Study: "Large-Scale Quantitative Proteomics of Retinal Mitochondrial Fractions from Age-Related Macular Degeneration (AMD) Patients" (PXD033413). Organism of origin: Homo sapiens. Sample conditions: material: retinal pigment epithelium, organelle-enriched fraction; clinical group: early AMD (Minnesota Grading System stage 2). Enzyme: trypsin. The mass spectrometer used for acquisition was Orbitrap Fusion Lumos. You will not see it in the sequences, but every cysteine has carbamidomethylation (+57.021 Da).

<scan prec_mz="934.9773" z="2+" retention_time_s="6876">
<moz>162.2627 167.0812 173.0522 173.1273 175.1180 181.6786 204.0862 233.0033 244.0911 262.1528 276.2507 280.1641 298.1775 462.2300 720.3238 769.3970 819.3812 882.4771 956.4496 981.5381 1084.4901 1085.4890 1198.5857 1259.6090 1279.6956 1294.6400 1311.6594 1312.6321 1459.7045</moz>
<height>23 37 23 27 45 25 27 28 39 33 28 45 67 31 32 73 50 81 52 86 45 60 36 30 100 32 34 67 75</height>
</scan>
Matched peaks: 175.1180 y1+ | 262.1528 y2+ | 462.2300 y4+ | 720.3238 y6+ | 819.3812 y7+ | 956.4496 y8+ | 1084.4901 y9+ | 298.1775 b3+ | 167.0812 b2-H2O+ | 280.1641 b3-H2O+ | 1085.4890 y9+ M+1
Candidate sequences: {"PSLLFNLQHVEEAESR": 0.99}
Modifications: none; Molecular formula: C82H129N23O27; Calculated monoisotopic mass: 1867.9428 Da; Precursor error: -1.5 ppm; Share of listed intensity explained: 37%; Cleavages seen: 8 of 15; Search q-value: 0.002; Species: Homo sapiens; Specificity: one end was not made by the enzyme